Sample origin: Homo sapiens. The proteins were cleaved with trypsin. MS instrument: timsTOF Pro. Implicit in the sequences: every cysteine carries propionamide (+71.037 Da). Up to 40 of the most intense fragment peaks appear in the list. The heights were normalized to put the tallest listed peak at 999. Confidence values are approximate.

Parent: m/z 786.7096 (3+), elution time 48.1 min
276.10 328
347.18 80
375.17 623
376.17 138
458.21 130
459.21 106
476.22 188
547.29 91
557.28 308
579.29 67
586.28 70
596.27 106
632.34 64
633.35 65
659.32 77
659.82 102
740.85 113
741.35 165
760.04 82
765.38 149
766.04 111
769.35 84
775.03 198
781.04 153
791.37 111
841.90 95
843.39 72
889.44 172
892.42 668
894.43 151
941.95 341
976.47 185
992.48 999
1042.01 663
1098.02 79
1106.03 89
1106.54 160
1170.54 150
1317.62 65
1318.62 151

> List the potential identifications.
M[Oxidation]QVTVTTTYFGHSEQISQER 0.99

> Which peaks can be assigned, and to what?
276.10: b(2)
347.18: a(3)
375.17: b(3)
458.21: b(4)-H2O
476.22: b(4)
557.28: y(9)^2+
632.34: y(5)
659.32: y(11)^2+
659.82: y(11)^2+ M+1
740.85: y(12)^2+
741.35: y(12)^2+ M+1
765.38: prec-CH4SO^3+
791.37: y(13)^2+
841.90: y(14)^2+
889.44: y(7)
892.42: y(15)^2+
941.95: y(16)^2+
976.47: y(8)
992.48: y(17)^2+
1042.01: y(18)^2+
1106.03: y(19)^2+
1106.54: y(19)^2+ M+1
1317.62: y(11)

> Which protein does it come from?
Transmembrane protein 106B (TMEM106B, Q9NUM4), residues 228 to 247.

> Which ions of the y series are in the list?
y5, y7, y8, y9, y11, y12, y13, y14, y15, y16, y17, y18 and y19.

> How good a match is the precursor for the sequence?
The calculated m/z comes out at 786.7059, for an error of +4.7 ppm.